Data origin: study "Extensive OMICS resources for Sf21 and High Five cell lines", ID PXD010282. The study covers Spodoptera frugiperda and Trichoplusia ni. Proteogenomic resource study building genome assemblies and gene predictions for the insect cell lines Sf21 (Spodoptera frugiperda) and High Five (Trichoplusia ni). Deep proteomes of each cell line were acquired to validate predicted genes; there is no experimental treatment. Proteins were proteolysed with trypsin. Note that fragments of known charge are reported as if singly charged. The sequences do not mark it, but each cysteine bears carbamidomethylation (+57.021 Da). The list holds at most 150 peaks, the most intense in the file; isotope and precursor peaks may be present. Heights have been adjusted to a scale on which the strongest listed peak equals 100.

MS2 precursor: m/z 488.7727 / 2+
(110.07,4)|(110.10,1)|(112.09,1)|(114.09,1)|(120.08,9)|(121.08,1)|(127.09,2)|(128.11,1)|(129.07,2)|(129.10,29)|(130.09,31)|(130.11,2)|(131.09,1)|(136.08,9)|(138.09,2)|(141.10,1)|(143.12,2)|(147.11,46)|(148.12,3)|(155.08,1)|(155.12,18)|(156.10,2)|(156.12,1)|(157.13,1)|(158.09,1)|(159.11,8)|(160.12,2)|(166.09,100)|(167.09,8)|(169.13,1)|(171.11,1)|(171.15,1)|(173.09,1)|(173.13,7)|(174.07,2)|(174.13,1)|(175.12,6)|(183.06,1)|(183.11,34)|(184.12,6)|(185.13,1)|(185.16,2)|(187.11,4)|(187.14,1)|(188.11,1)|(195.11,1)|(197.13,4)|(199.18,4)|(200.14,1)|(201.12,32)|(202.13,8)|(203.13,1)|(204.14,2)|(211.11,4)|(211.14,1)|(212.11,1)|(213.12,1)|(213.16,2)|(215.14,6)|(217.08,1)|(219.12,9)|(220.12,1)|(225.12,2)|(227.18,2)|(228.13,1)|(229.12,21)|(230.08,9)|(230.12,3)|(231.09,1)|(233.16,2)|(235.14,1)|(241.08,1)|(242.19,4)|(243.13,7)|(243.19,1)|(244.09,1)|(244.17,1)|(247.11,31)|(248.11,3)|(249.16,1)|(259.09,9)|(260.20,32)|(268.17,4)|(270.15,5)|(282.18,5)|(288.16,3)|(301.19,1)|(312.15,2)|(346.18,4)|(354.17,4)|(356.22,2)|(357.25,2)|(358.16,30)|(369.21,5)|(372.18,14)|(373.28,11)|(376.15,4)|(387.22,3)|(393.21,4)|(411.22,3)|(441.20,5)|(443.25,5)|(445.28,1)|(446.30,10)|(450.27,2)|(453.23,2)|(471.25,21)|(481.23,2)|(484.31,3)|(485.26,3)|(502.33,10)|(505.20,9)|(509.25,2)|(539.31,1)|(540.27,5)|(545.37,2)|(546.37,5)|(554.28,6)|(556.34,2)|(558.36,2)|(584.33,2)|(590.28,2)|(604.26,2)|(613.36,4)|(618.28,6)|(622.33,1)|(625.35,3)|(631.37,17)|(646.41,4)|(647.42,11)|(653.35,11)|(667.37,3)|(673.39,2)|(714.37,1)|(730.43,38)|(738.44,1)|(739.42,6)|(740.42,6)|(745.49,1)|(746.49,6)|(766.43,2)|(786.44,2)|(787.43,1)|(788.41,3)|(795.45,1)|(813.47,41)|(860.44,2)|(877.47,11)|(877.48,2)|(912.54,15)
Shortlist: {"VM(ox)VEELIK": 0.99}
Chemical formula: C43H77N9O14S | Monoisotopic mass: 975.5311 Da | Intensity explained: 49% | Backbone bonds with an ion: 7 of 7 | Source protein: DNA topoisomerase 2 (LOC118272495, A0A2H1VFE3) | Precursor neutral mass: 975.531 Da | Stretches of unproven order: none
Identified fragments:
147.11: y1
260.20: y2
373.28: y3
502.33: y4
631.37: y5
730.43: y6
877.47: y7
247.11: b2
346.18: b3
604.26: b5
129.10: y1-H2O
130.09: y1-NH3
242.19: y2-H2O
484.31: y4-H2O
613.36: y5-H2O
813.47: y7-CH4SO
860.44: y7-NH3
183.11: b2-CH4SO
282.18: b3-CH4SO
411.22: b4-CH4SO
540.27: b5-CH4SO
653.35: b6-CH4SO
766.43: b7-CH4SO
219.12: a2
354.17: int EEL-H2O
356.22: int ELI
358.16: int VEE
372.18: int EEL
471.25: int VEEL
505.20: int M(ox)VEE
130.11: y1-H2O+i
131.09: y1-NH3+i
148.12: y1+i
184.12: b2-CH4SO+i
220.12: a2+i
243.19: y2-H2O+i
248.11: b2+i